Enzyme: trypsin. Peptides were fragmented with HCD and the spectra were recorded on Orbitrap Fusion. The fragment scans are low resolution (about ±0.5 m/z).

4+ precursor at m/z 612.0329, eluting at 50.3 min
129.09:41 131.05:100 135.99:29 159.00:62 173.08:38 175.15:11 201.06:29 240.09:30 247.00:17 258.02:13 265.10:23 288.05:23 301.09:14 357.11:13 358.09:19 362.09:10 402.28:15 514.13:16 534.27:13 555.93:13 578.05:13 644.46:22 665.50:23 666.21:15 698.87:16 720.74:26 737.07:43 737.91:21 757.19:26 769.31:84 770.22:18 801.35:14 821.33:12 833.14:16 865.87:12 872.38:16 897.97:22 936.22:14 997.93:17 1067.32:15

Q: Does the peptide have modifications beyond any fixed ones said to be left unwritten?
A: Yes. What should be reported: oxidation on M19.

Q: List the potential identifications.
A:
1. SAEYSIEKPMEIMDQDKQM(ox)R	0.98

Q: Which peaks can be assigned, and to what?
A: 131.05 is a2, 769.31 is y12²⁺, 159.00 is b2, 135.99 is imm(Y), 720.74 is y11²⁺, 288.05 is b3, 897.97 is y14²⁺, 997.93 is y16²⁺, 1067.32 is y8, 936.22 is y7, 534.27 is y8²⁺, 821.33 is y6, 175.15 is y1